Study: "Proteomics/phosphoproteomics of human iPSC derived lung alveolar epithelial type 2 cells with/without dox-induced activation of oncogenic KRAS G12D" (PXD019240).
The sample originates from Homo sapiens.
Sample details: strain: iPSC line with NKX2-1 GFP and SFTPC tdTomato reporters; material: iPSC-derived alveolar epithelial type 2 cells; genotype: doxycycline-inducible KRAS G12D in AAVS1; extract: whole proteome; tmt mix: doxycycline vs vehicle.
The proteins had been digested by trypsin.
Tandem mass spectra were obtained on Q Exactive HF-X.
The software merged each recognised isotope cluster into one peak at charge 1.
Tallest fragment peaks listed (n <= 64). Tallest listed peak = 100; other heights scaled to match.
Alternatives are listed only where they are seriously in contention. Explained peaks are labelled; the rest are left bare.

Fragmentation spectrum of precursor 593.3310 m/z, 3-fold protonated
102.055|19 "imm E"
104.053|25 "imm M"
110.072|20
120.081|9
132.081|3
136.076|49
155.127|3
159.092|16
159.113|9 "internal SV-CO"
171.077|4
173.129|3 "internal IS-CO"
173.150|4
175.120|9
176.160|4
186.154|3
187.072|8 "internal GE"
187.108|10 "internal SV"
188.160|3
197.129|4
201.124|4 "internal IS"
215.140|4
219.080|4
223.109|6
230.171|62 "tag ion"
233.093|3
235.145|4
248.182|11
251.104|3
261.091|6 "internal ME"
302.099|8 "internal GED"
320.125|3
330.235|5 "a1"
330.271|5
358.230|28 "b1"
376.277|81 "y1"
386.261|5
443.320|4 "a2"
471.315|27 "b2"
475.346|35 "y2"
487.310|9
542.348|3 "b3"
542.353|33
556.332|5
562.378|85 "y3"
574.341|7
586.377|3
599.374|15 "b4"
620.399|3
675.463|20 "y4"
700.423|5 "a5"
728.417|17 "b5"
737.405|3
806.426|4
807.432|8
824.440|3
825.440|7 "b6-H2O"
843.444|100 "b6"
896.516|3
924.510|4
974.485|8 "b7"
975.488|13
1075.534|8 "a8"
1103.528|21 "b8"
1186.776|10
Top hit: (+229.16)-QLAGEDMEISVK(+229.16)
ID confidence: 99%
Chemical formula: C71[13C]8H134N16[15N]2O25S
Calculated monoisotopic mass: 1776.9697 Da
Share of listed intensity explained: 69%
Cleavages seen: 11 of 11
Source protein: Calpain-1 catalytic subunit (CAPN1, P07384)
Neutral mass: 1776.971 Da
Order not shown by the fragments: none